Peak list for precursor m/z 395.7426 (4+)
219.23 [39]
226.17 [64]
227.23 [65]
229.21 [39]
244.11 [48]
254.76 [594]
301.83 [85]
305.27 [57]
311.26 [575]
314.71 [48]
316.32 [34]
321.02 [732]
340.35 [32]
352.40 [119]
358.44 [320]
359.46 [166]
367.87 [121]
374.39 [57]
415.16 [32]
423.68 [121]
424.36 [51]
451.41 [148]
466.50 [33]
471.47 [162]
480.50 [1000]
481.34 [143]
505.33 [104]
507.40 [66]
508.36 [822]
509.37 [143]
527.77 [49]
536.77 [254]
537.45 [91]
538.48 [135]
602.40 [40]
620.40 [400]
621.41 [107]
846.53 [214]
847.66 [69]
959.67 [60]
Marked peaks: 451.41 = y1 +K[+304.2054], 226.17 = y1^2, 508.36 = y2 +G, 254.76 = y2^2, 621.41 = y3 +L, 311.26 = y3^2, 367.87 = y4^2 +L, 538.48 = y7^2 +DPE, 505.33 = b2 +[+304.2054]-SI, 620.40 = b3 +D, 959.67 = b6 +PEL, 480.50 = b6^2, 536.77 = b7^2 +L, 602.40 = b3-H2O, 471.47 = b6-H2O^2, 527.77 = b7-H2O^2, 846.53 = b5 or y5-NH3, 509.37 = y2 M+1
Peptide: [+304.2054]-SIDPELLGK[+304.2054]
Est. probability: 99%
Other contenders: none
Modifications: an iTRAQ 8-plex tag on the N-terminus and an iTRAQ 8-plex tag on K9
Monoisotopic mass: 1578.9442 Da
Mass error: -1.9 ppm
Bond coverage: 6 of 8

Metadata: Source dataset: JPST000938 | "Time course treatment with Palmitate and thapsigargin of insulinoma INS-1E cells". The sample material stems from Rattus rattus. Sample conditions: material: INS-1E insulinoma cells; strain: INS-1E. Cleaved with trypsin. Precursors were fragmented using CID; instrument: LTQ Orbitrap Velos. Fragment tolerance: 0.5 m/z.